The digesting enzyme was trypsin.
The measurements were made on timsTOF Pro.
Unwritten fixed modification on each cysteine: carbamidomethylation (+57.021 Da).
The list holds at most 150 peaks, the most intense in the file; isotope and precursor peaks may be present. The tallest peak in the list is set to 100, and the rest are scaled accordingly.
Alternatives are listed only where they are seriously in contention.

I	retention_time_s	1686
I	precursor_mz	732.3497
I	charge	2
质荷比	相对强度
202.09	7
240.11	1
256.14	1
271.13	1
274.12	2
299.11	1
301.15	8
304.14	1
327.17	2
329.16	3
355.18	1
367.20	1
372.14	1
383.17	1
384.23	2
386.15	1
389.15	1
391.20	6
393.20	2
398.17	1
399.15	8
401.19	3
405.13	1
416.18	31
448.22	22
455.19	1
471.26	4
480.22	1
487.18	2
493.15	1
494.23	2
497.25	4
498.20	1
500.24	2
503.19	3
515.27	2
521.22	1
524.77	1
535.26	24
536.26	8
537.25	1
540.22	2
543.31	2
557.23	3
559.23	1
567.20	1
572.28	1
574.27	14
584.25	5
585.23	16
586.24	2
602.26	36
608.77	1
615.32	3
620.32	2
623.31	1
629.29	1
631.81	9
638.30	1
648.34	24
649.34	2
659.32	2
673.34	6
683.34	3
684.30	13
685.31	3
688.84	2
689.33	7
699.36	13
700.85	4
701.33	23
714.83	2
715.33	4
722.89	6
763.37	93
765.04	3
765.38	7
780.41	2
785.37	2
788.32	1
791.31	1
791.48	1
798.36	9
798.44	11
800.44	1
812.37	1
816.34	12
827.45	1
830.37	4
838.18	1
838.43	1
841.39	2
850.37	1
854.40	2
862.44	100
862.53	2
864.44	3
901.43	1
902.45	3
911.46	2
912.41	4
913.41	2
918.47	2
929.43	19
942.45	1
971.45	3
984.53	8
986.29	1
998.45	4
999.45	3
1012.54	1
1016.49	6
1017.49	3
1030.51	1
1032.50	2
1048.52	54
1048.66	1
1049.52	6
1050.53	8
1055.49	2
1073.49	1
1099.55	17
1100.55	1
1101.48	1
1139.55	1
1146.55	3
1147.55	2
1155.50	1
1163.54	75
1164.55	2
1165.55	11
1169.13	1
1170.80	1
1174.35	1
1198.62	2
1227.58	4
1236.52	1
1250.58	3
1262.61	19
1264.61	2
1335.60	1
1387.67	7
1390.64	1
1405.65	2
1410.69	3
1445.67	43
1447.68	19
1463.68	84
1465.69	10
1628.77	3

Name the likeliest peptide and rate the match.
SNVDWVDLSGPM[Oxidation]K (high, 95%) or SNVDWVDLSGP[Oxidation]MK (very low, 5%)

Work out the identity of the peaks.
- b3, 301.15
- y4-64, 384.23
- int. SGPM[Oxidation], 389.15
- y3, 391.20
- b4-18, 398.17
- b4-17, 399.15
- int. VDW, 401.19
- b4, 416.18
- y4, 448.22
- y9^2+, 524.77
- y5, 535.26
- y5 M+1, 536.26
- a5, 574.27
- b5-18, 584.25
- b5-17, 585.23
- b5-17 M+1, 586.24
- b5, 602.26
- y11^2+, 631.81
- y6, 648.34
- y6 M+1, 649.34
- a6, 673.34
- b6-17, 684.30
- b6-17 M+1, 685.31
- y7-64, 699.36
- b6, 701.33
- y7, 763.37
- y8-64, 798.44
- y8, 862.44
- b8-17, 912.41
- b8-17 M+1, 913.41
- b8, 929.43
- y9-18, 1030.51
- y9, 1048.52
- y9 M+1, 1049.52
- y9 M+2, 1050.53
- b10-18, 1055.49
- b10, 1073.49
- y10-64, 1099.55
- y10-64 M+1, 1100.55
- y10, 1163.54
- y10 M+1, 1164.55
- y11-64, 1198.62
- y11, 1262.61
- parent, 1463.68

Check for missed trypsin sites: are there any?
It has none.

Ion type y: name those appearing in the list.
y3, y4, y5, y6, y7, y8, y9, y10 and y11.

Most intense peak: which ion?
m/z 862.44 is y8: the last 8 residues (VDLSGPMK), charge 1+.

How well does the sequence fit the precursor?
Since the calculated m/z is 732.3454, the error works out to +5.9 ppm.